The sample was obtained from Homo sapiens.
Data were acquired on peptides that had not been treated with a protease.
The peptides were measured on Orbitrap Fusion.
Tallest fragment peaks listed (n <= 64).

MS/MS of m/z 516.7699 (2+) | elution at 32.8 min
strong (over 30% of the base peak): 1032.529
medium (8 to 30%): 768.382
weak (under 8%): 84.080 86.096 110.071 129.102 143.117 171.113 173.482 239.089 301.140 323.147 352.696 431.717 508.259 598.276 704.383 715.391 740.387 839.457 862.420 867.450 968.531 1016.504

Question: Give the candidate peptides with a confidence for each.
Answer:
* GLM(+15.99)KANHVF [very high, 99%]

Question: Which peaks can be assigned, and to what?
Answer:
84.080	immonium K-NH3
86.096	immonium L/I
110.071	immonium H
143.117	a2
171.113	b2
323.147	ANH internal
431.717	y7(2+)
508.259	precursor-NH3(2+)
704.383	b7-CH4SO
715.391	y6
740.387	a7
768.382	b7
839.457	a8
862.420	y7
867.450	b8
1032.529	precursor

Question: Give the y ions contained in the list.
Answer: y6 and y7.

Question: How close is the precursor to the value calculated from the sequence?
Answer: The m/z should be 516.7684 in theory, so the error is +2.9 ppm.